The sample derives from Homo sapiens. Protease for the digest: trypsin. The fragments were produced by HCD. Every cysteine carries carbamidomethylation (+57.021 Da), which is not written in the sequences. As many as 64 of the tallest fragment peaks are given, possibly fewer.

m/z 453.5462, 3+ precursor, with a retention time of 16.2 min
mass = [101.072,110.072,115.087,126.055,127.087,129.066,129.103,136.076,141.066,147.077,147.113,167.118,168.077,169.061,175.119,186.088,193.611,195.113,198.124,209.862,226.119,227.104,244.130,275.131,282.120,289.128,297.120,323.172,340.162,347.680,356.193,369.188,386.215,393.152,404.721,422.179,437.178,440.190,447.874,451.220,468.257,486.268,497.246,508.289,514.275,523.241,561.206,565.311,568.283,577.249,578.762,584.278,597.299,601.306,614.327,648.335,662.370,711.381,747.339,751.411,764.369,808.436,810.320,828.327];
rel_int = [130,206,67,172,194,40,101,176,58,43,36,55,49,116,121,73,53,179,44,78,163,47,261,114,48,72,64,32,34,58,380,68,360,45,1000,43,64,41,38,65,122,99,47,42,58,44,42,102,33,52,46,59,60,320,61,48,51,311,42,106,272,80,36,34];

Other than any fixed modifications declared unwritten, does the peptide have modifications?
No.

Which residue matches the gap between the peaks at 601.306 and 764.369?
The gap comes to 163.063. The residue that fits is tyrosine (Y), residue mass 163.063.

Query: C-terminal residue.
The residue is arginine (R).

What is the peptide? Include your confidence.
QGQGSHYSQPNR
Estimated confidence: 99%

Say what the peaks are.
101.072 -> a1; 110.072 -> Imm-H; 136.076 -> Imm-Y; 168.077 -> b2-H2O; 169.061 -> b2-NH3; 175.119 -> y1; 186.088 -> b2; 193.611 -> y3++; 282.120 -> internal GSH; 289.128 -> b6-H2O++; 297.120 -> b3-NH3; 340.162 -> internal QPN; 369.188 -> y3-NH3; 386.215 -> y3; 440.190 -> b5-H2O; 447.874 -> precursor-NH3+++; 451.220 -> y7++; 497.246 -> y4-NH3; 514.275 -> y4; 523.241 -> y9++; 577.249 -> b6-H2O; 578.762 -> y10-NH3++; 584.278 -> y5-NH3; 601.306 -> y5; 747.339 -> y6-NH3; 764.369 -> y6; 828.327 -> b8-NH3

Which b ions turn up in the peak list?
b2.

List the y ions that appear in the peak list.
y1, y3, y4, y5, y6, y7 and y9.